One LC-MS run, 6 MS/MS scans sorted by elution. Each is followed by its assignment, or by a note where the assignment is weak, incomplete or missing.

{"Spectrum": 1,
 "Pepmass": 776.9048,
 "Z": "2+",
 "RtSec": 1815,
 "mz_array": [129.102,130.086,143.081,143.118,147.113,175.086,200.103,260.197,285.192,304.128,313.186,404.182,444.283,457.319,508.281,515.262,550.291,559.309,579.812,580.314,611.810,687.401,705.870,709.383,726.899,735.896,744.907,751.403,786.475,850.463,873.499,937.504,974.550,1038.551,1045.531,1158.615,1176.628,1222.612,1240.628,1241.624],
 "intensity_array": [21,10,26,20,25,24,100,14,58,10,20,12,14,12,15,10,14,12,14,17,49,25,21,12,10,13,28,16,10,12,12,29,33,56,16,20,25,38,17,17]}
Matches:
  AAGLW[Oxidation]TSVKDM[Oxidation]TIK	90%
Theoretical neutral mass: 1551.7967 Da
Share of listed intensity explained: 81%
Cleavages seen: 10 of 13
Observed mass: 1551.795 Da
Assigned peaks:
- y1-H2O, 129.102
- y1-NH3, 130.086
- b2, 143.081
- y1, 147.113
- b3, 200.103
- y2, 260.197
- a4, 285.192
- internal W[Oxidation]T, 304.128
- b4, 313.186
- y4-CH4SO, 444.283
- y4, 508.281
- b5, 515.262
- y5-CH4SO, 559.309
- y10-H2O^2+, 611.810
- y6-CH4SO, 687.401
- y12^2+, 705.870
- prec-CH4SO^2+, 744.907
- y6, 751.403
- y7-CH4SO, 786.475
- y7, 850.463
- y8-CH4SO, 873.499
- y8, 937.504
- y9-CH4SO, 974.550
- y9, 1038.551
- b10, 1045.531
- y10-CH4SO, 1176.628
- y10-H2O, 1222.612
- y10, 1240.628
- y10 iso1, 1241.624

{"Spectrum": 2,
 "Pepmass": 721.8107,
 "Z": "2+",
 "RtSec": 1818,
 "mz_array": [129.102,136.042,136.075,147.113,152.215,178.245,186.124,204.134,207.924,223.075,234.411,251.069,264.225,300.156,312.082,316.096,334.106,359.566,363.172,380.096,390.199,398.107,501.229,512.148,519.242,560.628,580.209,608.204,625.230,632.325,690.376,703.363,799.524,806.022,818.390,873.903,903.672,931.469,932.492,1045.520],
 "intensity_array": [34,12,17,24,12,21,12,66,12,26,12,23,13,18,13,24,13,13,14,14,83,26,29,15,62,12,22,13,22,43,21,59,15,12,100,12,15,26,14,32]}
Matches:
  M[Dioxidation]SM[Oxidation]NLDALEGEGK	90%
Theoretical neutral mass: 1441.6065 Da
Share of listed intensity explained: 73%
Cleavages seen: 10 of 12
Protein's organism: Prevotella intermedia
Observed mass: 1441.607 Da
Assigned peaks:
- y1-H2O, 129.102
- a1, 136.042
- y1, 147.113
- y2-H2O, 186.124
- y2, 204.134
- a2, 223.075
- b2, 251.069
- internal LDA, 300.156
- b3-CH4SO, 334.106
- b3-H2O, 380.096
- y4, 390.199
- b3, 398.107
- y5-H2O, 501.229
- b4, 512.148
- y5, 519.242
- b5-NH3, 608.204
- b5, 625.230
- y6, 632.325
- y7, 703.363
- y8, 818.390
- y9, 931.469
- y10, 1045.520

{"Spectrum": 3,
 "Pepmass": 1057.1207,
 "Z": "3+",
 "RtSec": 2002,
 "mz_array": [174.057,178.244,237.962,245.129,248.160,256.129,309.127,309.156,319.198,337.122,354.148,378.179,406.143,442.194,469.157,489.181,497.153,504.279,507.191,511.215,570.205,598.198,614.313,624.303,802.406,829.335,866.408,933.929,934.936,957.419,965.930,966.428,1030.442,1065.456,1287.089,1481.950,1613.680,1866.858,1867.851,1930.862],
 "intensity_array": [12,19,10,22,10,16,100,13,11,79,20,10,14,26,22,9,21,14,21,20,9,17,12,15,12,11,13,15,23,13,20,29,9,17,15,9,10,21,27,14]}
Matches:
  [Acetyl]-MYC[Carbamidomethyl]TPASADSIPSSQGQEDHVSM[Oxidation]GANAATK	40%
Observed mass: 3168.340 Da
Assigned peaks:
- b1, 174.057
- y2, 248.160
- internal PAS, 256.129
- a2, 309.127
- y3, 319.198
- b2, 337.122
- internal PASAD, 442.194
- a3, 469.157
- b3, 497.153
- y5, 504.279
- a4, 570.205
- b4, 598.198
- y9-CH4SO, 802.406
- y9, 866.408
- y19-CH4SO^2+, 933.929
- y19-NH3^2+, 957.419
- y19^2+, 965.930
- y19^2+ iso1, 966.428
- y19-CH4SO, 1866.858
- y19-CH4SO iso1, 1867.851
- y19, 1930.862

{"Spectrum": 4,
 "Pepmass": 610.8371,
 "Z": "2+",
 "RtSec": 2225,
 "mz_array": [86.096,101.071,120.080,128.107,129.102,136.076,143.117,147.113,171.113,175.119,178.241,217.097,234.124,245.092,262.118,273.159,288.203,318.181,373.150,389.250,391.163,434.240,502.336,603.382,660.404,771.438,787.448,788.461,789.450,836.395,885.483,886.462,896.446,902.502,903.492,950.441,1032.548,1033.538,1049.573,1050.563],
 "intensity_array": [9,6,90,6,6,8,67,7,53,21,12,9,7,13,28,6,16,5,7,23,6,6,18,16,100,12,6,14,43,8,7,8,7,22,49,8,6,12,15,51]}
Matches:
  AVFNQ[Deamidated]GTITIR	55%
  AVFN[Deamidated]QGTITIR	45%
Observed mass: 1219.660 Da
Assigned peaks under the best match:
- imm L/I, 86.096
- imm F, 120.080
- a2, 143.117
- b2, 171.113
- y1, 175.119
- internal FN-CO, 234.124
- internal FN, 262.118
- y2, 288.203
- b3, 318.181
- y3, 389.250
- internal FNQ[Deamidated], 391.163
- y4, 502.336
- y5, 603.382
- y6, 660.404
- y7-H2O, 771.438
- y7, 789.450
- y8-H2O, 885.483
- y8-NH3, 886.462
- y8, 903.492
- y9-H2O, 1032.548
- y9-NH3, 1033.538
- y9, 1050.563

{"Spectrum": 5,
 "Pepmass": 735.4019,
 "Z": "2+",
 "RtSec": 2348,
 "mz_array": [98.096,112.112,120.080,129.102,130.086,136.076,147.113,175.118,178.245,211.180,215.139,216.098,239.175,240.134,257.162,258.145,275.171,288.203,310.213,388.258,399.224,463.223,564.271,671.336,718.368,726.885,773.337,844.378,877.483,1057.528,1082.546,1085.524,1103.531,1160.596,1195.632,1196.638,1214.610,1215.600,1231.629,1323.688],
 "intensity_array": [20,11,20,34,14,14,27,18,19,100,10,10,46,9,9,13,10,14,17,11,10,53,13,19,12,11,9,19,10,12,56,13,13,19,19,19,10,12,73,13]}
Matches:
  [Delta:H(2)C(2)]-IVASDLRGEDLQK	35%
Observed mass: 1468.789 Da
Assigned peaks:
- a1, 112.112
- y1-H2O, 129.102
- y1-NH3, 130.086
- y1, 147.113
- a2, 211.180
- b2, 239.175
- y2-H2O, 257.162
- y2-NH3, 258.145
- y2, 275.171
- b3, 310.213
- y3, 388.258
- y6-H2O, 671.336
- prec-NH3^2+, 726.885
- b10, 1082.546
- y10, 1160.596
- b11, 1195.632
- b11 iso1, 1196.638
- y11-NH3, 1214.610
- y11, 1231.629
- b12, 1323.688

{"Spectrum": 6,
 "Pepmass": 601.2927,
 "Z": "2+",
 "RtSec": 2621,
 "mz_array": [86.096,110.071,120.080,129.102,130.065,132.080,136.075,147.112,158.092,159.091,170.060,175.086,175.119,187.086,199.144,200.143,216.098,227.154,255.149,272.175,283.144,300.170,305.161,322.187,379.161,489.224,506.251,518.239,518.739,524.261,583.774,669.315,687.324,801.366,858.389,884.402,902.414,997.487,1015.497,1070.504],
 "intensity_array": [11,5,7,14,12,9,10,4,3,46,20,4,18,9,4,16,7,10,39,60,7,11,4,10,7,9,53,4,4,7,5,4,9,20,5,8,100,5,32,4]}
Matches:
  WLTNYW[Oxidation]FR	45%
  WITNYW[Oxidation]FR	45%
Observed mass: 1200.571 Da
Assigned peaks under the best match:
- imm L/I, 86.096
- imm F, 120.080
- imm Y, 136.075
- y1-NH3, 158.092
- imm W, 159.091
- y1, 175.119
- internal TN, 216.098
- a2, 272.175
- b2, 300.170
- y2-NH3, 305.161
- y2, 322.187
- internal TNY, 379.161
- y3-H2O, 506.251
- y3, 524.261
- y4-H2O, 669.315
- y4, 687.324
- y5, 801.366
- y6-H2O, 884.402
- y6, 902.414
- y7-H2O, 997.487
- y7, 1015.497

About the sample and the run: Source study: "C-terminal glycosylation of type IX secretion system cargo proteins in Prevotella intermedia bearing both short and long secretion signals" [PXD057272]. The sample was sourced from Prevotella intermedia ATCC 25611 = DSM 20706. Digestion enzyme: trypsin. Acquisition was done on Orbitrap Fusion Lumos.